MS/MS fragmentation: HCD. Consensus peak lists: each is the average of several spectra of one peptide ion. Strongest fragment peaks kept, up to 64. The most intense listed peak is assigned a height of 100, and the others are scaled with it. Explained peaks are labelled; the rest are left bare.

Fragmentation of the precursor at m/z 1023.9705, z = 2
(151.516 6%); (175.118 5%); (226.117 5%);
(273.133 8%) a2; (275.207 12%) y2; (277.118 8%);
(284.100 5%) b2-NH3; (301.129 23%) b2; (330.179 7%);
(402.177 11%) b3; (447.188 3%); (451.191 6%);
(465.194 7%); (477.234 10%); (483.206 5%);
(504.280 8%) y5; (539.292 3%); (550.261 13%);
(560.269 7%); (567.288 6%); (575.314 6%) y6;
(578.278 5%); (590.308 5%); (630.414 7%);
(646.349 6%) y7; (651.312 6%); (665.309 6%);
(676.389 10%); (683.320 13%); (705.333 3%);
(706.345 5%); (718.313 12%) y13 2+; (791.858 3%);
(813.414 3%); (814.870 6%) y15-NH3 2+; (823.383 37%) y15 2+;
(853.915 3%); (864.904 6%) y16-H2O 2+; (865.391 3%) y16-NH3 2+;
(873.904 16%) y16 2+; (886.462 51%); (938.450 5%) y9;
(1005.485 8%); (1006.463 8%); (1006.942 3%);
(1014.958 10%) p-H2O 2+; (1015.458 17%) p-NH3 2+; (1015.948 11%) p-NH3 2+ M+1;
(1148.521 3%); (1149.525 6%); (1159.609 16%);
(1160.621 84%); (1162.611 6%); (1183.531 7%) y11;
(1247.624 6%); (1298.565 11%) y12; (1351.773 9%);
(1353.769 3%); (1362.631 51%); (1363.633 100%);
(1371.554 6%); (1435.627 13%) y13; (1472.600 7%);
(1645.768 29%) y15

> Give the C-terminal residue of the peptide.
Lysine, K.

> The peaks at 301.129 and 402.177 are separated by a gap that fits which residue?
Difference 101.048, in line with threonine (T) (residue mass 101.048).

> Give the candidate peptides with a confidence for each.
  NWTPLHDNMYEAAGGDKK (prob. 99%)

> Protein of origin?
Glycine betaine/proline betaine-binding periplasmic protein (proX, P0AFM2), residues 85 to 102.

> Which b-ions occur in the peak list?
b2 and b3.

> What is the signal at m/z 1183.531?
Peak at m/z 1183.531, assigned y11: the last 11 residues (NMYEAAGGDKK), charge 1+.